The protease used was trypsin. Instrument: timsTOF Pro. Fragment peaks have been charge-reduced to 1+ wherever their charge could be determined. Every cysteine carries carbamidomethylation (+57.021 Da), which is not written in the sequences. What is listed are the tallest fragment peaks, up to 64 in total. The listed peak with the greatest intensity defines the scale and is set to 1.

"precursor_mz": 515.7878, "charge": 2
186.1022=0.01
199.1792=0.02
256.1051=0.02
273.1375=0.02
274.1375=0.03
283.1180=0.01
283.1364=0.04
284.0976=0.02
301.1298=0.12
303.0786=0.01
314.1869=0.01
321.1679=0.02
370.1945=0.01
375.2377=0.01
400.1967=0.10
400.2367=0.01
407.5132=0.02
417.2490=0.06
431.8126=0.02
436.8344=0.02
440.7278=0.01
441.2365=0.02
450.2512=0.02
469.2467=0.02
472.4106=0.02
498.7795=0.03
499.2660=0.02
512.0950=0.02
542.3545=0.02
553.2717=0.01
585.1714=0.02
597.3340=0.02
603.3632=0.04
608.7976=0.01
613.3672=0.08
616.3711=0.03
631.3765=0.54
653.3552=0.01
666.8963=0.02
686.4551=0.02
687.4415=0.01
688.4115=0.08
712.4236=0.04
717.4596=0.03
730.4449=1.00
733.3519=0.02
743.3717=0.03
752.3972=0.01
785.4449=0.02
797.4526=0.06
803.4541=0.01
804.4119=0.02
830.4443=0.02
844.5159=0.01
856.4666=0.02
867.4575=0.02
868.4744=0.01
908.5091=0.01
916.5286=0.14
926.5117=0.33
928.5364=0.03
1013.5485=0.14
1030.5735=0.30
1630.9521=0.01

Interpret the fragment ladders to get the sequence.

Precursor m/z = 515.7878, charge = 2+, neutral mass = 1029.561 Da.

Stepping through the y ions from the C-terminus, beginning from water plus a proton (19.018):
y ion 417.2490: +398.2312 = a stretch that the mass alone does not identify
y ion 631.3765: +214.1275 = perhaps L/I + T (order unknown)
y ion 730.4449: +99.0684 = V
y ion 916.5286: +186.0837 = W
From the final y ion to the full peptide (MH+): 114.04 = N

The b ions, taken from the N-terminus, build up from a proton (1.007):
b2 301.1298: +300.1225 = perhaps H + Y, or N + W (order unknown)
b3 400.1967: +99.0669 = V
b ion 743.3717: +343.1750 = a stretch that the mass alone does not identify
b ion 856.4666: +113.0949 = L/I
From the final b ion to the whole peptide (MH+ minus water): 156.09 = R

Given the precursor mass, the b ion at 743.3717 and the y ion at 417.2490 break bonds that are 129.05 apart: E

From these steps alone: NWV<gap 214.1275>ELR. I and L are not distinguished.

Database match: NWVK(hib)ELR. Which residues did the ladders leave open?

214.1275 Da is K(hib), whose residues add up to 214.132.
The peptide's calculated mass is 1029.561 Da.

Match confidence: good, 90%
Interpreted peaks: 730.4449 = y5, 631.3765 = y4, 1030.5735 = precursor, 916.5286 = y6, 301.1298 = b2, 400.1967 = b3, 613.3672 = y4-H2O, 417.2490 = y3, 743.3717 = b5, 273.1375 = a2, 450.2512 = y6-NH3 2+, 856.4666 = b6, 283.1180 = b2-H2O